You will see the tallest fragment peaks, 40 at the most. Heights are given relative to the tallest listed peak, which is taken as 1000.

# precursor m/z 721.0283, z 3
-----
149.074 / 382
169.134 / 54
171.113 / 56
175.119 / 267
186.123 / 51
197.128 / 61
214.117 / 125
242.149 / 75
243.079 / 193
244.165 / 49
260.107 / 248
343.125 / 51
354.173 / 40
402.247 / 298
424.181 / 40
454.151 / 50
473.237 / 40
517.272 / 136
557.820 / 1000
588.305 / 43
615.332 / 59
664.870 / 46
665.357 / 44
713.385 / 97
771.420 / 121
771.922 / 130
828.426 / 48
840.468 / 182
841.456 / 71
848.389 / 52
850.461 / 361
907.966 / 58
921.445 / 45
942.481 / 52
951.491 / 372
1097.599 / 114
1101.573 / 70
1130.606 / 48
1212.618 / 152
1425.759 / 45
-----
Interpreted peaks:
- 175.119: y1
- 402.247: y3
- 517.272: y4
- 557.820: y10^2
- 615.332: y11^2
- 664.870: y12^2
- 771.420: y14^2
- 850.461: y16^2
- 907.966: y17^2
- 951.491: y18^2
- 260.107: b2
- 840.468: y7-NH3
- 1097.599: y10-NH3
- 1425.759: y13-NH3
- 713.385: y13-NH3^2
- 841.456: y16-H2O^2
- 942.481: y18-H2O^2
- 243.079: b2-NH3
- 171.113: internal VA
- 186.123: internal VN-CO
- 214.117: internal VN
- 771.922: y14^2 M+1
Peptide call: MQSDGTVNVDGTVAIRDLNR
Probability: 50%
Other contenders: MQSDGTVNVDGTVAIRDINR (50%)
The sequence fits with Ile and with Leu.
Neutral mass: 2160.063 Da

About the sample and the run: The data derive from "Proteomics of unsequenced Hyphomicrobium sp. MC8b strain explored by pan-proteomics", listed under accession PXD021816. Species: Hyphomicrobium sp. MC8b. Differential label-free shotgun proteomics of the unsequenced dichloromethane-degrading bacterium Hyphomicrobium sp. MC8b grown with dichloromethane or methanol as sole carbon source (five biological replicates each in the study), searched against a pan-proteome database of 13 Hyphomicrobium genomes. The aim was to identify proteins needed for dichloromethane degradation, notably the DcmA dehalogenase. Sample details: strain: MC8b; material: cells; medium: mineral minimal medium; time: exponential phase; genome: PRJEB40967. The proteins were cleaved with trypsin. Instrument | Q Exactive HF.